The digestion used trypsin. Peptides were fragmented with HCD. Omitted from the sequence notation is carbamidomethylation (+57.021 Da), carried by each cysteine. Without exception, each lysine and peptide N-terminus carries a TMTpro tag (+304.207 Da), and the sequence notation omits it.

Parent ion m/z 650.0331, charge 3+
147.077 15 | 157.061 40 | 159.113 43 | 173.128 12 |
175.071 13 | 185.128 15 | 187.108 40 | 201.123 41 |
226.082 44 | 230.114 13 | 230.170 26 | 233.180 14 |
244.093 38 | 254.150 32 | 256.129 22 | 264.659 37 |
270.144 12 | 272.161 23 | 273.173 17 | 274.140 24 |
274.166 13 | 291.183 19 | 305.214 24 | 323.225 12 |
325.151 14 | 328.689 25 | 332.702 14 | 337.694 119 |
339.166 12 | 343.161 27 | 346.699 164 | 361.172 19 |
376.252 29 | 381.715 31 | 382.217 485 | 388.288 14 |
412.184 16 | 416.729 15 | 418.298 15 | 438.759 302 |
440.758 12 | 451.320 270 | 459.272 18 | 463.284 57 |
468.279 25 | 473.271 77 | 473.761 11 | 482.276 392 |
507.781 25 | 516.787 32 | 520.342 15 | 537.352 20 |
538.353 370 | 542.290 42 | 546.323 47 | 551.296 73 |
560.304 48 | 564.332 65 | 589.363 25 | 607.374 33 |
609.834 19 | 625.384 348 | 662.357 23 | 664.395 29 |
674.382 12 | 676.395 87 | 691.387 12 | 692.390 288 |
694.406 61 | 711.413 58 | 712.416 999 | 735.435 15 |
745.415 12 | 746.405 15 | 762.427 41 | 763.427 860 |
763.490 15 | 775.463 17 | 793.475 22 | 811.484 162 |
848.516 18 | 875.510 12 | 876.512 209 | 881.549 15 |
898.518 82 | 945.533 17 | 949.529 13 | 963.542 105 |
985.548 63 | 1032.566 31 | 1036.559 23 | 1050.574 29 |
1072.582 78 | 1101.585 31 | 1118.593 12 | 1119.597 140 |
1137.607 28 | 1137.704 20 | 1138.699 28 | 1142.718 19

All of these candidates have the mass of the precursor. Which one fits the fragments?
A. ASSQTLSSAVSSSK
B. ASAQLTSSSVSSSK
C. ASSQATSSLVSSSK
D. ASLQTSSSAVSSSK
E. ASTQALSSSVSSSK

Answer: E

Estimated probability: 0.99
Assigned peaks: int. SS-CO = 147.08 | int. SS-H2O = 157.06 | int. SV-CO = 159.11 | int. LS-CO = 173.13 | int. SS = 175.07 | int. AL = 185.13 | int. SV = 187.11 | int. LS = 201.12 | int. TQ = 230.11 | int. ALS-H2O = 254.15 | int. SSV-H2O = 256.13 | int. ALS = 272.16 | int. SSV = 274.14 | tag ion = 305.21 | int. SSSV = 361.17 | b1 = 376.25 | y6-H2O++ = 440.76 | y1 = 451.32 | b2 = 463.28 | y2-H2O = 520.34 | y2 = 538.35 | b3-H2O = 546.32 | b3 = 564.33 | y3-H2O = 607.37 | y3 = 625.38 | a4 = 664.40 | b4-H2O = 674.38 | b4 = 692.39 | y4-H2O = 694.41 | y4 = 712.42 | a5 = 735.44 | b5-H2O = 745.42 | b5-NH3 = 746.41 | b5 = 763.43 | y5-H2O = 793.48 | y5 = 811.48 | a6 = 848.52 | b6 = 876.51 | y6 = 898.52 | b7-H2O = 945.53 | b7 = 963.54 | y7 = 985.55 | b8-H2O = 1032.57 | b8 = 1050.57 | y8 = 1072.58 | b9-H2O = 1119.60 | b9 = 1137.61